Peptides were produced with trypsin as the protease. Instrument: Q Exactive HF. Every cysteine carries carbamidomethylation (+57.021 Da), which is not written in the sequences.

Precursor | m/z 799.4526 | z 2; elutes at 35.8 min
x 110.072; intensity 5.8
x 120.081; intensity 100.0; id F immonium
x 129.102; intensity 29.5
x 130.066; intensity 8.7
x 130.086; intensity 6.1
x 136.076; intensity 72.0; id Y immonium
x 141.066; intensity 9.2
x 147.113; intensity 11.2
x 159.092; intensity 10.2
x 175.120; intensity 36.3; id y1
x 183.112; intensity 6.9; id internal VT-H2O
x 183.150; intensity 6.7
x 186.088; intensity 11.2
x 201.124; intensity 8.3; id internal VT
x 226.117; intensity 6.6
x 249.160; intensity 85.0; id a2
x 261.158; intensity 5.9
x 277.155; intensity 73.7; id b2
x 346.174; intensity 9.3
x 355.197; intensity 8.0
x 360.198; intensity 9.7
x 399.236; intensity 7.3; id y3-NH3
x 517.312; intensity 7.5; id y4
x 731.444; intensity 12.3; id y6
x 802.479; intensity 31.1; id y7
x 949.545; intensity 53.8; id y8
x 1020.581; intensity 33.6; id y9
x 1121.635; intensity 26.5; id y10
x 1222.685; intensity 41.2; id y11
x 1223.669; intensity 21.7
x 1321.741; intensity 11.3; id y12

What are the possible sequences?
LYVTTAFATLTLQR, probability 99%

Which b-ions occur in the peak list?
b2.

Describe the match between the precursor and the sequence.
Error in ppm: +1.9 (calculated m/z 799.4510).

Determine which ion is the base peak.
m/z 120.081 is identified as F immonium, representing the immonium ion of phenylalanine.

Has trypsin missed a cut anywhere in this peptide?
No missed sites.